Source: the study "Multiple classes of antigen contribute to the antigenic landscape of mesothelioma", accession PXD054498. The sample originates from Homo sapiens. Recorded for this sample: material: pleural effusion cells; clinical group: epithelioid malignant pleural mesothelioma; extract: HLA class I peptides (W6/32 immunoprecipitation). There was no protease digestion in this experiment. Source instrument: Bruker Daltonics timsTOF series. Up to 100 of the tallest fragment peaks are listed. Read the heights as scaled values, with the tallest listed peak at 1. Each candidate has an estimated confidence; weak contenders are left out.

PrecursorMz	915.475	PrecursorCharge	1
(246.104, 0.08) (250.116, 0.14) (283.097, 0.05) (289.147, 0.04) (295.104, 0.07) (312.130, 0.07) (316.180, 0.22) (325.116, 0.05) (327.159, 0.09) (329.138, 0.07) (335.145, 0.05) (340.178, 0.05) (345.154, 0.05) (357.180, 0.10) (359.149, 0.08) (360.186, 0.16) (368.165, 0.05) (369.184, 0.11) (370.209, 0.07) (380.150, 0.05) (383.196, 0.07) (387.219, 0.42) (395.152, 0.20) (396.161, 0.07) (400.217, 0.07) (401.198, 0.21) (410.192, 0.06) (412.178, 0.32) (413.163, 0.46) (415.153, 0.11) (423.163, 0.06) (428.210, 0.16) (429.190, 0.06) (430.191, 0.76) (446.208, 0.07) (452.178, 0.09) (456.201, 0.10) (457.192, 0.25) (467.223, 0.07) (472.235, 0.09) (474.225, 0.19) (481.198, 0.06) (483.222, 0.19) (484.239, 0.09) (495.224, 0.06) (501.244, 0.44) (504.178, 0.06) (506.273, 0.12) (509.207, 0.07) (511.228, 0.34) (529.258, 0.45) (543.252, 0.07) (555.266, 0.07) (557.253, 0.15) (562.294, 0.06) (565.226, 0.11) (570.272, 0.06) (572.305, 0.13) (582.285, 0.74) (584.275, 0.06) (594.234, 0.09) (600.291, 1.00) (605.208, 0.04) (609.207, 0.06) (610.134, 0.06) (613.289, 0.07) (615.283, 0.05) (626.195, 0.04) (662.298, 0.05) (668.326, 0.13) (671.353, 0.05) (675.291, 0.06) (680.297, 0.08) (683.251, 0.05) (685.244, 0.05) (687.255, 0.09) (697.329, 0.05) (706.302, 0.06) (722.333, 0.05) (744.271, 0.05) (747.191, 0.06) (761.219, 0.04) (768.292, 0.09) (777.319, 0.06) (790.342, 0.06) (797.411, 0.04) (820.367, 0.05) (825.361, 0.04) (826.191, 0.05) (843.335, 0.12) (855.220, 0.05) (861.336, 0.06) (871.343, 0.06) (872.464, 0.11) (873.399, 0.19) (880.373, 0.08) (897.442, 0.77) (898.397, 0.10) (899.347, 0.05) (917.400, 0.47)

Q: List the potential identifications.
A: QETAVAPSL
Certainty: high, 99%

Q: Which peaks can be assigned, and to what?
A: 316.180 y3, 387.219 y4, 359.149 b3, 430.191 b4, 529.258 b5, 600.291 b6, 697.329 b7, 412.178 b4-H2O, 413.163 b4-NH3, 511.228 b5-H2O, 582.285 b6-H2O, 680.297 b7-NH3, 572.305 a6, 897.442 p-H2O, 401.198 int ETAV

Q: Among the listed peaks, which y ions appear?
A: y3 and y4.

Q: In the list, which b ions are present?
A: b3, b4, b5, b6 and b7.

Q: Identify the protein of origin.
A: Microtubule-associated protein RP/EB family member 1 (MAPRE1, Q15691), residues 133 to 141.